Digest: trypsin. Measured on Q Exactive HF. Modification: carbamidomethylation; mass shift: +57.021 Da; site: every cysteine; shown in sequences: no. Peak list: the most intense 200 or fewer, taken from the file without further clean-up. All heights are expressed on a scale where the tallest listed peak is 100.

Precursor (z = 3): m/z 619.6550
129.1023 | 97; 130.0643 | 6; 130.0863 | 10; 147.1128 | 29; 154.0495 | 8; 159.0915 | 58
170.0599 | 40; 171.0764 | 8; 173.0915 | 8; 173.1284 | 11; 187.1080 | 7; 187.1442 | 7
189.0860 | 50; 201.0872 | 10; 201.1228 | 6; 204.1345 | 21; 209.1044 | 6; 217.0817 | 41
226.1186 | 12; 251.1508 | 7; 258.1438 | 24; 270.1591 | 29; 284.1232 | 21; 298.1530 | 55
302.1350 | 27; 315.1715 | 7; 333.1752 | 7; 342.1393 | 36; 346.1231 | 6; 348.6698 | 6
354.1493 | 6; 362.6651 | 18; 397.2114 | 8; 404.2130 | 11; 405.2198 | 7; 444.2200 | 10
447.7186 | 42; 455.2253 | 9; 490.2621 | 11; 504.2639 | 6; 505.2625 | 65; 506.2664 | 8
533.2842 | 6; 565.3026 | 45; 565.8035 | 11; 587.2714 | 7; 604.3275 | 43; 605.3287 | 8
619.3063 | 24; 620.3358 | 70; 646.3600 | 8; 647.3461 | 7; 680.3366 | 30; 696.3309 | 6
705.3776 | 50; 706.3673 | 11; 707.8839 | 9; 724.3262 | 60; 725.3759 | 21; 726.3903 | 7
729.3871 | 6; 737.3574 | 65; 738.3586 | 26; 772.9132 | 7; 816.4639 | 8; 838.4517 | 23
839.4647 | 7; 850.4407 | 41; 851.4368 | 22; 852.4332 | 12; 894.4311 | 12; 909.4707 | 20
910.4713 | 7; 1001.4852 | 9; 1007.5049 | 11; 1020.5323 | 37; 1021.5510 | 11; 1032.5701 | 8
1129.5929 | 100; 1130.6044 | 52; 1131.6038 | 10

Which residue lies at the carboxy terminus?
Aspartate, D.

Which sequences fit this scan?
* KAEEEHLGILGPQLHAD - 99%

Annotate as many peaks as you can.
y7 (737.3574), b6 (724.3262), b8(2+) (447.7186), y8 (850.4407), y3 (342.1393), y6 (680.3366), y7 isotope (738.3586), y8 isotope (851.4368), b6(2+) (362.6651), y8 2nd isotope (852.4332), b8 (894.4311), b9 (1007.5049), y4 (455.2253), b5 (587.2714), b9(2+) (504.2639), a6 (696.3309), b6-NH3(2+) (354.1493)

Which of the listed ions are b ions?
b5, b6, b8 and b9.

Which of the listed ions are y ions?
y3, y4, y6, y7 and y8.

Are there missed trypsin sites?
The peptide has 1, after K1.